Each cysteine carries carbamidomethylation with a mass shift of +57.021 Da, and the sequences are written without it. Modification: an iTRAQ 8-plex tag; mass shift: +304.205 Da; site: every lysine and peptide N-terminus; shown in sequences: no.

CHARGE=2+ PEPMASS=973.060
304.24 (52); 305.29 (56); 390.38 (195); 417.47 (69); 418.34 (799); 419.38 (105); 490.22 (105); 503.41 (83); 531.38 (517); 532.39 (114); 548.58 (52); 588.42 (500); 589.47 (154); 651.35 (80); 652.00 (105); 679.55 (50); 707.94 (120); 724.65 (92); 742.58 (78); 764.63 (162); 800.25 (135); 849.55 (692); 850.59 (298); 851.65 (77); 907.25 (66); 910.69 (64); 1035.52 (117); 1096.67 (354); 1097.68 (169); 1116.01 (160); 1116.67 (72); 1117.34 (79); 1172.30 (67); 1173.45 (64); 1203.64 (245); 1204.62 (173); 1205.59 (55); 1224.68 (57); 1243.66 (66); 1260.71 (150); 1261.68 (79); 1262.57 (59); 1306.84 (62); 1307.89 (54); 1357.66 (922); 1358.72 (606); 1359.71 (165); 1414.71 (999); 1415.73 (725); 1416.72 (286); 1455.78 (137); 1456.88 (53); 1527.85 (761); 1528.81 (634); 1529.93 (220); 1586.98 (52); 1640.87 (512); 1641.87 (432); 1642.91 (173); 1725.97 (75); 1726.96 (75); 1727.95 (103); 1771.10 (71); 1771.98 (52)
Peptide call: LLGPGPAADFLVSVER - very likely
Modified residues: only the fixed ones
Theoretical neutral mass: 1944.0987 Da
Intensity explained: 73%
Bonds covered: 10 of 15
Order not shown by the fragments: P6-A7, A8-D9, F10-V12, S13-V14
Fragment matches: y2 304.24, a1 390.38, b1 418.34, b1 iso1 419.38, y4 490.22, a2 503.41, b2 531.38, b2 iso1 532.39, b3 588.42, y13^2 679.55, y14^2 707.94, b5 742.58, y15^2 764.63, y7 849.55, y7 iso1 850.59, b7 910.69, y9 1035.52, b9 1096.67, b9 iso1 1097.68, y11 1203.64, y11 iso1 1204.62, y12 1260.71, y12 iso1 1261.68, y13 1357.66, y13 iso1 1358.72, y14 1414.71, y14 iso1 1415.73, b12 1455.78, b12 iso1 1456.88, y15 1527.85, y15 iso1 1528.81, b15 1771.10, b15 iso1 1771.98

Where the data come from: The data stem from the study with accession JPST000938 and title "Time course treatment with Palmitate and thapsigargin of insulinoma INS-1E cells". Sample: Rattus rattus. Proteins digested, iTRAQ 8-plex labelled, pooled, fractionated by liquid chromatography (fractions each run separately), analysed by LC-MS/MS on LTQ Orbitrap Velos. Sample details: material: INS-1E insulinoma cells; strain: INS-1E. Protease for the digest: trypsin. Note that the data were acquired on LTQ Orbitrap Velos with CID fragmentation. MS2 resolution: low (0.5 m/z tolerance).